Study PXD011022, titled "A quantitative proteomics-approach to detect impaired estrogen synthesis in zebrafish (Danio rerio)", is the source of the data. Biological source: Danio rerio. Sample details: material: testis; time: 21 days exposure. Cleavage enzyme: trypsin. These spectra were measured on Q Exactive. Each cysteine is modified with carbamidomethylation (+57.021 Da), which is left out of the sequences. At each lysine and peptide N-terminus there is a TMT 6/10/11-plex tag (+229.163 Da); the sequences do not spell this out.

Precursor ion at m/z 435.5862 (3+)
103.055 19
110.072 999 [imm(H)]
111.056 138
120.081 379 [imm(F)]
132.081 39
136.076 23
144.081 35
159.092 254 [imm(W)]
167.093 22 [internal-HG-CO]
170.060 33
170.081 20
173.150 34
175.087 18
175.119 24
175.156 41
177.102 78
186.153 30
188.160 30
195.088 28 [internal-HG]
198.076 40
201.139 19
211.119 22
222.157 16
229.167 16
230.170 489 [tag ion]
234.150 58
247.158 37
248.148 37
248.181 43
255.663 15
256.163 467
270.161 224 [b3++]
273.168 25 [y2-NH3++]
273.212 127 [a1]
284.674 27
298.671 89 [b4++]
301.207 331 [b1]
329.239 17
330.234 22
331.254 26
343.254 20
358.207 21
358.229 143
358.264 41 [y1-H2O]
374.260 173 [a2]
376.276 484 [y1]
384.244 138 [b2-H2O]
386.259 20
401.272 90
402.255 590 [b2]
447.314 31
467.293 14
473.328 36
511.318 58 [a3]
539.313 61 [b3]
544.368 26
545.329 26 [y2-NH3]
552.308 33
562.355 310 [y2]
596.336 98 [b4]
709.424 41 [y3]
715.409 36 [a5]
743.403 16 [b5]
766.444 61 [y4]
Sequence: ATHGFWK
Probability: 0.99
Close rivals: -
Modifications: only the fixed ones
Calculated mass: 1303.7443 Da
Explained intensity: 73%
Cleavages seen: 6 of 6
Protein: inorganic diphosphatase (ppa1b, Q568N9)
Position in protein: 223-229
Protein's organism: Danio rerio
Neutral mass: 1303.737 Da
Order not fixed by the main ion series: none